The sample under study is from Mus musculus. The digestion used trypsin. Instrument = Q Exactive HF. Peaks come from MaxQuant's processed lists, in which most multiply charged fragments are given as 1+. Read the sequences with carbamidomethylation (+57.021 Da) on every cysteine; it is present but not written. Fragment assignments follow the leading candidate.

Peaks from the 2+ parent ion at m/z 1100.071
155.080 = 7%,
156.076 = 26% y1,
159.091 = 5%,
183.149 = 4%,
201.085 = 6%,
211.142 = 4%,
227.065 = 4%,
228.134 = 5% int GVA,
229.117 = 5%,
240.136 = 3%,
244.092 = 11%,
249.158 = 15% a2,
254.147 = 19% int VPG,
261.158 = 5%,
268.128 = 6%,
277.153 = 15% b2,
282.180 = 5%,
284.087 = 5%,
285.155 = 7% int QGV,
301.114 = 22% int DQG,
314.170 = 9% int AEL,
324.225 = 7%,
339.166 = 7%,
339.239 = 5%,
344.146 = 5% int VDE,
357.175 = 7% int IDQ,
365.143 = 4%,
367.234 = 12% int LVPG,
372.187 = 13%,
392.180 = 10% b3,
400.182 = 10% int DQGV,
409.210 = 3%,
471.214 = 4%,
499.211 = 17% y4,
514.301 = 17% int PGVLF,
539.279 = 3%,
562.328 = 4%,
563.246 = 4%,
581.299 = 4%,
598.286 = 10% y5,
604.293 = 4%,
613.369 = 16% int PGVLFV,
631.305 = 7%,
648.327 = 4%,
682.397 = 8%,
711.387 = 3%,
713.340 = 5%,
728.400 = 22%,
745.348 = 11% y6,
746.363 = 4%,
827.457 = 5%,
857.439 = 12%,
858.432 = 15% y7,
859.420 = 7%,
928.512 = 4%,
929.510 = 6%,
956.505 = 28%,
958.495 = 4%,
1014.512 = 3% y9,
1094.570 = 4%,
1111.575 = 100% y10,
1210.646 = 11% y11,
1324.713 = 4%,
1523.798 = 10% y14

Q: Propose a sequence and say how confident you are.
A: YIDQGVAELVPGVLFVDEVH (prob. 99%)

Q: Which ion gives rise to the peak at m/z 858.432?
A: m/z 858.432 is assigned as y7, that is, the last 7 residues (LFVDEVH), charge 1+.

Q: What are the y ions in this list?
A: y1, y4, y5, y6, y7, y9, y10, y11 and y14.

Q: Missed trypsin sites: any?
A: No.